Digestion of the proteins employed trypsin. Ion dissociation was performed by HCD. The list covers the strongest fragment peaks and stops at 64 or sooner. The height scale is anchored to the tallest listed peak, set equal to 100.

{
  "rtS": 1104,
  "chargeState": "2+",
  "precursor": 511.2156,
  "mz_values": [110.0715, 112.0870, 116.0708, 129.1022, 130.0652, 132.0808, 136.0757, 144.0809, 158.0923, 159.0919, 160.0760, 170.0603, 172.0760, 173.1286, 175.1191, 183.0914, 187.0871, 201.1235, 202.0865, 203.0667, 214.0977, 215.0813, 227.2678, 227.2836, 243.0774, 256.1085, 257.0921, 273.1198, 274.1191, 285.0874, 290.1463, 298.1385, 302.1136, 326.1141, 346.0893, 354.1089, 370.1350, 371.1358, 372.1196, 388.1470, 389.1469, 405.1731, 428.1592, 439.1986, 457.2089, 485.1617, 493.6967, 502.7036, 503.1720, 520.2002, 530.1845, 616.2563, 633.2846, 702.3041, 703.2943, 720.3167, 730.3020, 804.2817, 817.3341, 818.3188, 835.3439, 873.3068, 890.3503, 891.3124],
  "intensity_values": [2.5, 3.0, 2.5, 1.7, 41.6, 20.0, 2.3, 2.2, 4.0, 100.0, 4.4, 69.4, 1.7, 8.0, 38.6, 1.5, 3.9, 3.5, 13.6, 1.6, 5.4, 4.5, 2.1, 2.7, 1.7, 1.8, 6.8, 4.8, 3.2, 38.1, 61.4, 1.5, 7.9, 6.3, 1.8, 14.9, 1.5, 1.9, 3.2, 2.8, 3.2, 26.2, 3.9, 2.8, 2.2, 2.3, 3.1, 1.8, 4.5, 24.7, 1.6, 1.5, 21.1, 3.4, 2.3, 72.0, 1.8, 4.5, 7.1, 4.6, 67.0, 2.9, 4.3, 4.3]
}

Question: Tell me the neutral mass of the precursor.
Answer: 1020.417 Da, the result of (m/z minus 1.00728) times 2.

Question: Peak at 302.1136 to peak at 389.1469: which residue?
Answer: The residue matching the gap of 87.0333 is serine (S), residue mass 87.0320.

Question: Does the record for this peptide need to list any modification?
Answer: No, none.

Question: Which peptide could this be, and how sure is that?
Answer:
* WDSLDDDR - 0.99

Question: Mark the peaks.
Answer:
imm(W)	159.0919
y6	720.3167
y7	835.3439
y2	290.1463
y1	175.1191
y3	405.1731
y4	520.2002
y5	633.2846
int. SL-CO	173.1286
b2	302.1136
y7-H2O	817.3341
y2-NH3	273.1198
y7-NH3	818.3188
y4-NH3	503.1720
y1-NH3	158.0923
int. SL	201.1235
y6-H2O	702.3041
b3	389.1469
a2	274.1191
imm(R-NH3)	112.0870
y3-NH3	388.1470
y6-NH3	703.2943
b3-H2O	371.1358
int. DDD	346.0893
p-NH3^2+	502.7036
int. DS	203.0667
y5-NH3	616.2563